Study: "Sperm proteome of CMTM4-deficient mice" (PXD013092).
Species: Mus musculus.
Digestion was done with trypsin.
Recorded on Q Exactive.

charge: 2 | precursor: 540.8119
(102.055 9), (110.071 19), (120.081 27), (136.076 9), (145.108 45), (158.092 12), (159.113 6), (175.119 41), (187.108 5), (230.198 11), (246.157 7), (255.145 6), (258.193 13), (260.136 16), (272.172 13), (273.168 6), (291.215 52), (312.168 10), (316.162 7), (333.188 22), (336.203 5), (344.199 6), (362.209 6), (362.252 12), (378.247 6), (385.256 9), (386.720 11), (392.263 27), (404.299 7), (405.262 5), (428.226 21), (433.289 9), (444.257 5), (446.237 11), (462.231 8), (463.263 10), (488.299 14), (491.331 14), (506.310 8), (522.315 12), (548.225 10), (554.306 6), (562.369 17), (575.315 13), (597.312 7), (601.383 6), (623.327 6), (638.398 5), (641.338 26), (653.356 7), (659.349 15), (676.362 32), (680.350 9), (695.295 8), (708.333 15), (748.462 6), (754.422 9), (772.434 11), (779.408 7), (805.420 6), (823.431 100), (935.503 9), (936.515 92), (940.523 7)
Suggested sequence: [+144.1021]-IFTIESAR
Confidence: very high
Alternative assignments: none close
PTMs: an iTRAQ 4-plex tag on the N-terminus
Mass error: -0.4 ppm
Explained intensity: 41%
Bond coverage: 7 of 7
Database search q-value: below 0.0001
Measured neutral mass: 1079.609 Da
What each peak is:
m/z 175.119: y1
m/z 246.157: y2
m/z 333.188: y3
m/z 462.231: y4
m/z 575.315: y5
m/z 676.362: y6
m/z 823.431: y7
m/z 258.193: b1
m/z 405.262: b2
m/z 506.310: b3
m/z 158.092: y1-NH3
m/z 316.162: y3-NH3
m/z 805.420: y7-H2O
m/z 488.299: b3-H2O
m/z 601.383: b4-H2O
m/z 230.198: a1
m/z 344.199: FTI-H2O internal
m/z 362.209: FTI internal
m/z 102.055: immonium E
m/z 120.081: immonium F
m/z 145.108: intact tag